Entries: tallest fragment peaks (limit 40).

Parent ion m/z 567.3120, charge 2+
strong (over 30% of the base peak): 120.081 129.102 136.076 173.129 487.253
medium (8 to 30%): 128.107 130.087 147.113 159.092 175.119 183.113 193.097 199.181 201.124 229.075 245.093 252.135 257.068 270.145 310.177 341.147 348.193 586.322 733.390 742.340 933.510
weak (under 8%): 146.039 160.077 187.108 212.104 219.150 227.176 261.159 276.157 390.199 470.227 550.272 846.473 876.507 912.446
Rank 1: VTSLFVPNEK
How sure: 0.99
PTMs: none
Mass error: -3.0 ppm
Matched intensity: 65%
Cleavages seen: 8 of 9
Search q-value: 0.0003
Fragment matches: {"487.25": "y4", "173.13": "a2", "120.08": "imm F", "129.10": "y1-18", "201.12": "b2", "147.11": "y1", "733.39": "y6", "586.32": "y5", "270.15": "b3-18", "933.51": "y8", "183.11": "b2-18", "130.09": "y1-17", "341.15": "internal PNE", "348.19": "internal SLF", "470.23": "y4-17", "261.16": "internal LF", "212.10": "internal PN", "276.16": "y2", "390.20": "y3", "846.47": "y7"}

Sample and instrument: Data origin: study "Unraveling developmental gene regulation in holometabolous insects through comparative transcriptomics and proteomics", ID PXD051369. This sample is of Bombyx mori origin. The sample: material: whole animal; time: pupa, day 3 post-pupation; stage: pupa. Enzyme used for proteolysis: trypsin. MS instrument: Orbitrap Exploris 480 | fragmentation: HCD.